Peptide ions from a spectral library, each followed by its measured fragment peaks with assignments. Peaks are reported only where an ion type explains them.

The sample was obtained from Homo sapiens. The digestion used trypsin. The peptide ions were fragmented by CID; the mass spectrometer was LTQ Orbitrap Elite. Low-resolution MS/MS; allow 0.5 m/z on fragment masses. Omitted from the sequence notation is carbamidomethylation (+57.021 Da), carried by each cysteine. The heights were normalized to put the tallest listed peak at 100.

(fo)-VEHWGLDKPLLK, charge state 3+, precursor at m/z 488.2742
604.0   100 <y10++>
470.3   88 <y4>
535.4   55 <y9++>
659.1   51 <b11++>
865.3   51 <b7>
482.2   43 <parent-H2O+++>
668.0   43 <y11++>
637.2   42 <b5>
403.0   40 <y10+++>
471.3   32 <y4 13C>
750.3   29 <b6>
866.4   27 <b7 13C>
299.7   26 <y5++>
394.2   26 <b3>
452.3   25 <y4-H2O>
713.5   23 <y6>
442.4   21 <y8++>
580.2   20 <b4>
638.2   19 <b5 13C>
751.3   16 <b6 13C>
594.9   15 <y10-H2O++>
602.1   14 <b10++>
357.3   12 <y6++ or y9+++>
Confidence in the match: 85%

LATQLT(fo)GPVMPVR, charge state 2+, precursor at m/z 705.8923
697.0   100 <parent-H2O++>
884.4   66 <y8>
613.9   40 <y11++>
371.2   36 <y3>
755.4   29 <y7>
698.3   27 <y6>
997.5   26 <y9>
502.3   24 <y4>
1040.5   21 <b10>
885.5   20 <y8 13C>
527.3   16 <b5>
866.4   12 <y8-H2O>
1022.6   12 <b10-H2O>
998.6   10 <y9 13C>
891.4   9 <b9-H2O>
756.4   9 <y7 13C>
509.3   9 <b5-H2O>
909.5   9 <b9>
1041.7   7 <b10 13C>
503.3   6 <y4 13C>
699.4   6 <y6 13C>
414.2   6 <b4>
Confidence in the match: 90%

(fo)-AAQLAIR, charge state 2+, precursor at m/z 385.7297
376.7   100 <parent-H2O++>
359.3   90 <y3>
412.2   80 <b4>
483.2   77 <b5>
472.4   67 <y4>
596.3   65 <b6>
288.2   62 <y2>
175.1   47 <y1>
299.1   40 <b3>
300.6   22 <y5++>
171.0   9 <b2>
281.1   6 <b3-H2O>
600.4   6 <y5>
Confidence in the match: 90%